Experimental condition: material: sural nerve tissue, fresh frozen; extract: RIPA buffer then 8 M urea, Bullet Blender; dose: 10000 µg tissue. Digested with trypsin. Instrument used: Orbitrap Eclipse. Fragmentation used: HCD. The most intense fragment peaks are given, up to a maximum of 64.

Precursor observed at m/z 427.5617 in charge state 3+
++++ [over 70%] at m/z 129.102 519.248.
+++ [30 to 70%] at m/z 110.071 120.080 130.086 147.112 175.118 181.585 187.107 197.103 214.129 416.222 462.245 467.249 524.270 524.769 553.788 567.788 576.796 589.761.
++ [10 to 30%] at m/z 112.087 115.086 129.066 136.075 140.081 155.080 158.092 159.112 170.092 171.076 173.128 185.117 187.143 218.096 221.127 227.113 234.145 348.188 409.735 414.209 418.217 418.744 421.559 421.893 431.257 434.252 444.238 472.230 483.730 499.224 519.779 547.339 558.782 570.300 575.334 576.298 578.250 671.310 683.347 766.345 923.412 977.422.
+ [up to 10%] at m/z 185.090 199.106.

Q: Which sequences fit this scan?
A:
- GRFTISRDNSK	high, 99%

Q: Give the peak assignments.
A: R-NH3 immonium (112.087); F immonium (120.080); y1-H2O (129.102); y1-NH3 (130.086); y1 (147.112); b2-NH3 (197.103); b2 (214.129); y2 (234.145); y3 (348.188); b7 2+ (409.735); precursor-H2O 3+ (421.559); precursor-H2O 3+ M+1 (421.893); a4 (434.252); b4-H2O (444.238); b4 (462.245); b8 2+ (467.249); b9 2+ (524.270); b9 2+ M+1 (524.769); a5 (547.339); b10-H2O 2+ (558.782); b10 2+ (567.788); b5 (575.334)

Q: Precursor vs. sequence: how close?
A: Theoretical m/z 427.5617; mass error 0.0 ppm.

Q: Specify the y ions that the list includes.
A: y1, y2 and y3.

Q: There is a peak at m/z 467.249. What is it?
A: The signal at m/z 467.249 corresponds to b8 2+, namely the first 8 residues (GRFTISRD), charge 2+.

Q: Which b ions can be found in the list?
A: b2, b4, b5, b7, b8, b9 and b10.